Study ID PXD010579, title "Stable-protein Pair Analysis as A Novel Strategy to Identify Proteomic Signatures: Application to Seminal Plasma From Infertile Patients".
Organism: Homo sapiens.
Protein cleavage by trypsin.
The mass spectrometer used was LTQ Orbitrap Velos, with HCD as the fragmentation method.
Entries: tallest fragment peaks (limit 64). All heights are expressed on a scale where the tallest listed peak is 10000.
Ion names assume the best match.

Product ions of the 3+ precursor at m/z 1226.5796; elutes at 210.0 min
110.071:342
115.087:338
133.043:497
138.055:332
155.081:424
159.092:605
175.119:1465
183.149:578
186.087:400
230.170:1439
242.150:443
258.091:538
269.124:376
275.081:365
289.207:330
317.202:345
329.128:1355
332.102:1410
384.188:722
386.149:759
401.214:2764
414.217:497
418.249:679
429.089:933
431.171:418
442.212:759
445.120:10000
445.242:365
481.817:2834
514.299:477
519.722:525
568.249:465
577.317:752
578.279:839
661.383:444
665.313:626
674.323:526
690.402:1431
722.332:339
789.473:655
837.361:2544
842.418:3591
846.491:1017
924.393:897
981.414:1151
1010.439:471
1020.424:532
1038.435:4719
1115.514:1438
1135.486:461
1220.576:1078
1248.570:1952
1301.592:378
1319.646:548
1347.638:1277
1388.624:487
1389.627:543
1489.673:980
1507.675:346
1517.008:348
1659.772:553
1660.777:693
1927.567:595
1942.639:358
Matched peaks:
  175.119 y1 +R
  401.214 y3 +PE
  514.299 y4 +L
  842.418 y7 +PC(+57.02)A
  1115.514 y10 +GSE
  1301.592 y11 +W
  1388.624 y12 +S
  1489.673 y13 +T
  1659.772 y15 +GI
  317.202 b1 +(+229.16)-S
  418.249 b2 +T
  578.279 b3 +C(+57.02)
  665.313 b4 +S
  722.332 b5 +G
  837.361 b6 +D
  924.393 b7 +S
  981.414 b8 +G
  1038.435 b9 +G
  1135.486 b10 +P
  1248.570 b11 +L
  1347.638 b12 +V
  1507.675 b13 +C(+57.02)
  384.188 y3-NH3
  1020.424 b9-H2O
  289.207 a1
  1010.439 a9
  1319.646 a12
  1220.576 parent-H2O^3
  155.081 int. GP
  186.087 int. QG
  242.150 int. LQ
  258.091 int. PC(+57.02)
  275.081 int. C(+57.02)N
  329.128 int. PC(+57.02)A
  332.102 int. C(+57.02)NG
  431.171 int. VC(+57.02)NG
  442.212 int. PC(+57.02)AL
  133.043 immonium C(cam)
  159.092 immonium W
  230.170 cleaved tag
  1389.627 y12+i
  1660.777 y15+i
Proposed peptide: (+229.16)-STC(+57.02)SGDSGGPLVC(+57.02)NGVLQGITSWGSEPC(+57.02)ALPER
Probability correct: 99%
Calculated monoisotopic mass: 3676.7123 Da | Precursor mass error: +1.3 ppm | Share of listed intensity explained: 63% | Cleavages seen: 22 of 32 | Species: Homo sapiens | Measured neutral mass: 3676.717 Da